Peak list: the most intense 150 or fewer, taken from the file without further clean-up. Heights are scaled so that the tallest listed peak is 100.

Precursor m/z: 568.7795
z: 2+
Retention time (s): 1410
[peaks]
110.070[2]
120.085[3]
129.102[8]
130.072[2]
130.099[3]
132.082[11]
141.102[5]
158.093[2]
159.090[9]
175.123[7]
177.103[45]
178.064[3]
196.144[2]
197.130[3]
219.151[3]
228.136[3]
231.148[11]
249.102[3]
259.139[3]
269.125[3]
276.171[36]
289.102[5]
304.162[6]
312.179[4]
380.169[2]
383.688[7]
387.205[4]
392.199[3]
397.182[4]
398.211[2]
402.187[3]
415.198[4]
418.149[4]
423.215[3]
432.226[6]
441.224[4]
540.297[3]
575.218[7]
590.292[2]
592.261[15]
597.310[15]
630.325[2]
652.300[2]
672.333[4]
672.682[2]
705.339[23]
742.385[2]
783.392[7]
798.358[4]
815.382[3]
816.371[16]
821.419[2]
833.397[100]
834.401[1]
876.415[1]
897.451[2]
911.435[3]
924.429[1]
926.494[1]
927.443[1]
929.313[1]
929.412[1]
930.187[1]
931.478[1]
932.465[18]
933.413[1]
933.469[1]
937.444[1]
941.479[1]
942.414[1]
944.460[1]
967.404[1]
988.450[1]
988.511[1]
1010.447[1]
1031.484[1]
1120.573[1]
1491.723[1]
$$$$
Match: NLIGFC(cam)QER
Assignment confidence: strong
Molecular formula: C48H77N15O15S | Mass error: +0.0 ppm | Intensity explained: 41% | Cleavages seen: 5 of 8 | Protein match: Aldo-keto reductase family 1 member E2 (AKR1E2, G1SVA7) | Protein positions: 186-194 | Stretches of unproven order: N1-L2, I3-F5
Annotation: y1-NH3 = 158.093; y1 = 175.123; b2 = 228.136; y2 = 304.162; y3-NH3 = 415.198; y3 = 432.226; y4-NH3 = 575.218; y4 = 592.261; b6 = 705.339; b7-H2O = 815.382; b7-NH3 = 816.371; b7 = 833.397; b7+i = 834.401

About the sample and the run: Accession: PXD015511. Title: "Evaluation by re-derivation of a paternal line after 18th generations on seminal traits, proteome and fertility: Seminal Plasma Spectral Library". Biological source: Oryctolagus cuniculus. Recorded for this sample: strain: paternal line R; material: seminal plasma; extract: 1D SDS-PAGE gel slices, in-gel trypsin digest. The peptides result from digestion with trypsin. Measurements were performed with TripleTOF 5600 as the instrument.